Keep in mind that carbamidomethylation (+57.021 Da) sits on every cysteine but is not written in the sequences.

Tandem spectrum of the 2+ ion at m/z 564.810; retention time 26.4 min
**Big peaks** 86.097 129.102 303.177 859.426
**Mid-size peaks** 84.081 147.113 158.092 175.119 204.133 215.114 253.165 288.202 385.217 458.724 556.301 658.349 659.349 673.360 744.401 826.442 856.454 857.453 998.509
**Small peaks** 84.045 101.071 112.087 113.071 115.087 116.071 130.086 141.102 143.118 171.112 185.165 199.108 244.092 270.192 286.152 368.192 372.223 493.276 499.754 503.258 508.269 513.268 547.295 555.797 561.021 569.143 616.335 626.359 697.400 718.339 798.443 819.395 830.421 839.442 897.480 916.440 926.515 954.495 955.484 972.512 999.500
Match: IRDAGLAEAGR
Match confidence: 0.99
Modifications: none
Formula: C46H81N17O16
Share of listed intensity explained: 55%
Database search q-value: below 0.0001
Protein's organism: Amycolatopsis mediterranei
Observed mass: 1127.605 Da
Assignments:
- 86.097: imm(L/I)
- 859.426: y9
- 303.177: y3
- 826.442: b8
- 253.165: b2-NH3
- 175.119: y1
- 744.401: y8
- 556.301: precursor-NH3++
- 158.092: y1-NH3
- 385.217: b3
- 673.360: y7
- 998.509: y10-NH3
- 215.114: y2-NH3
- 270.192: b2
- 798.443: a8
- 112.087: imm(R-NH3)
- 954.495: b10
- 626.359: b6
- 143.118: internal GL-CO
- 503.258: y5
- 286.152: y3-NH3
- 171.112: internal GL
- 555.797: precursor-H2O++
- 368.192: b3-NH3
- 697.400: b7
- 244.092: internal DAG
- 508.269: y10++
- 499.754: y10-NH3++
- 84.045: imm(E-H2O)
- 616.335: y6
- 897.480: b9
- 513.268: b5

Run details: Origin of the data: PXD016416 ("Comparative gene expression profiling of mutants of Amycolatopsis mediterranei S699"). Derived from Amycolatopsis mediterranei S699. Recorded for this sample: material: cells. Peptides were produced with trypsin as the protease. The data come from Q Exactive.